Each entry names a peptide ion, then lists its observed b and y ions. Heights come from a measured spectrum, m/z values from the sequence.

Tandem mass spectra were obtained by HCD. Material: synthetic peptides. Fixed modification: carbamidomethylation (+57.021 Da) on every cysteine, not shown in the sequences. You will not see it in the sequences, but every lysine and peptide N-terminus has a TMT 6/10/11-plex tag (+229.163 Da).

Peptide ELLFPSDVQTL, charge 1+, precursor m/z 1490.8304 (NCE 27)
```
732.449:100 b4
1031.561:43 b7
585.381:35 b3
759.388:29 y7
1130.630:25 b8
1258.688:21 b9
1359.736:15 b10
472.297:13 b2
906.457:13 y8
359.213:6 b1
916.534:5 b6
361.208:4 y3
```

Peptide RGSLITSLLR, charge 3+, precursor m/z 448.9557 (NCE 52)
```
175.119:100 y1
265.666:24 b3 2+
488.319:22 y4
589.367:20 y5
322.208:19 b4 2+
193.639:17 b1 2+
643.409:17 b4
288.203:14 y2
530.325:13 b3
378.750:12 b5 2+
386.271:10 b1
401.287:8 y3
429.274:5 b6 2+
443.293:5 b2
702.451:4 y6
756.493:3 b5
```

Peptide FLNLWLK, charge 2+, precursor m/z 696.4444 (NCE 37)
```
376.276:100 y1
604.366:98 b3
377.239:93 b1
717.450:84 b4
675.439:83 y3
489.360:73 y2
903.529:65 b5
902.566:51 y5
490.323:47 b2
1015.650:43 y6
1016.613:43 b6
788.523:30 y4
```

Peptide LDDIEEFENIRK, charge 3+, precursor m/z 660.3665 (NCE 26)
```
703.896:100 y9 2+
518.311:70 y6 2+
573.308:49 b3
761.409:48 y10 2+
380.256:39 y4 2+
944.477:39 b6
582.832:35 y7 2+
458.281:26 b2
818.923:24 y11 2+
815.435:19 b5
1220.588:15 b8
802.412:14 b11 2+
376.276:13 y1
343.254:10 b1
686.392:8 b4
647.354:6 y8 2+
1091.546:5 b7
323.234:4 y3 2+
1334.631:4 b9
```

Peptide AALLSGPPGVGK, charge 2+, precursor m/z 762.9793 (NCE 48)
```
372.244:100 b2
301.207:66 b1
485.328:50 b3
433.297:24 y2
686.440:15 y5
598.413:13 b4
376.276:10 y1
685.445:8 b5
783.493:8 y6
742.466:6 b6
589.387:5 y4
532.366:4 y3
840.514:4 y7
927.546:2 y8
392.250:1 y6 2+
```

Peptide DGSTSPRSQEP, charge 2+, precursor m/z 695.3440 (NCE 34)
```
345.197:100 b1
1045.491:68 y10
637.812:63 b10 2+
677.330:28 b5
465.746:15 b7 2+
116.071:9 y1
573.291:9 b9 2+
713.358:8 y6
509.262:6 b8 2+
590.298:6 b4
800.390:4 y7
402.219:3 b2
489.251:3 b3
901.437:3 y8
616.305:2 y5
988.469:2 y9
245.113:1 y2
1017.516:1 b8
```